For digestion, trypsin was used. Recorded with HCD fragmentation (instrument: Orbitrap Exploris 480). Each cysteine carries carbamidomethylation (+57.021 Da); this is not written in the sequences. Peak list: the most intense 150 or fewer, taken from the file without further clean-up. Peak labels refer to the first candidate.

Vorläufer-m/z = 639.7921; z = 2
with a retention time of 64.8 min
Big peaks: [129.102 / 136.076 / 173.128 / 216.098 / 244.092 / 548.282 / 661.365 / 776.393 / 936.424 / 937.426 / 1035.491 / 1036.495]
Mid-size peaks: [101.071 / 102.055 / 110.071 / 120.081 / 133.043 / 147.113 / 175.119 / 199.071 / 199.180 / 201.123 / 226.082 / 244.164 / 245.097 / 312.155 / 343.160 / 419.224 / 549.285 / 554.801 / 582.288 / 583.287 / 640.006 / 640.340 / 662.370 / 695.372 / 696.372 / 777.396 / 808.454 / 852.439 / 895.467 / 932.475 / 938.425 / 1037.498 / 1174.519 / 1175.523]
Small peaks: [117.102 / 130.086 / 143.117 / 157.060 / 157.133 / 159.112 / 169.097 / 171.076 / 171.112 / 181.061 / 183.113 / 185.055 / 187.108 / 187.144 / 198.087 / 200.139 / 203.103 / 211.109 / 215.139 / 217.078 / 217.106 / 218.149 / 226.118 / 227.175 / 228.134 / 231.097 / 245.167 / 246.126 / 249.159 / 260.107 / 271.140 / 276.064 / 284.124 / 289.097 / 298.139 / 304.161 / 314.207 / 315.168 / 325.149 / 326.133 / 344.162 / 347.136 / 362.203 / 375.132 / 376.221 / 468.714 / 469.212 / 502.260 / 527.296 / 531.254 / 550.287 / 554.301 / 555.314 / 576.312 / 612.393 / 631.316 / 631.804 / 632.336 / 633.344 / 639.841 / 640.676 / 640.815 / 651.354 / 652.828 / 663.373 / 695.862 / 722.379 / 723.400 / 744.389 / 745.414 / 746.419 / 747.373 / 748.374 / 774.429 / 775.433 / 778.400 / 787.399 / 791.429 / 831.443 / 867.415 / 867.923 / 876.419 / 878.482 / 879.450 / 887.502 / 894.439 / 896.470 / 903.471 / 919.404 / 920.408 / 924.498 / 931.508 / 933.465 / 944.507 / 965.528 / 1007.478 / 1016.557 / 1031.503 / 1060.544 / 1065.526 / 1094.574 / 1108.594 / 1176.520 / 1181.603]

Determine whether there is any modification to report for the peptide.
No.

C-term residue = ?
R, that is, arginine.

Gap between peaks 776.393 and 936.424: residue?
The observed gap, 160.031, agrees with the residue mass of cysteine (C) with carbamidomethylation, 160.031.

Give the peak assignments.
  102.06 imm(E)
  120.08 imm(F)
  133.04 imm(C(cam))
  175.12 y1
  216.10 a2
  226.08 b2-18
  244.09 b2
  245.10 b2 iso1
  260.11 int VC
  276.06 int CD
  304.16 y2
  315.17 a3
  325.15 b3-18
  326.13 b3-17
  343.16 b3
  344.16 b3 iso1
  375.13 int VCD
  468.71 y7^2
  469.21 y7^2 iso1
  531.25 y4-17
  548.28 y4
  549.29 y4 iso1
  550.29 y4 iso2
  661.37 y5
  662.37 y5 iso1
  663.37 y5 iso2
  776.39 y6
  777.40 y6 iso1
  778.40 y6 iso2
  919.40 y7-17
  920.41 y7-17 iso1
  936.42 y7
  937.43 y7 iso1
  938.43 y7 iso2
  1035.49 y8
  1036.50 y8 iso1
  1037.50 y8 iso2

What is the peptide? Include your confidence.
NEVCDLPFER (99%)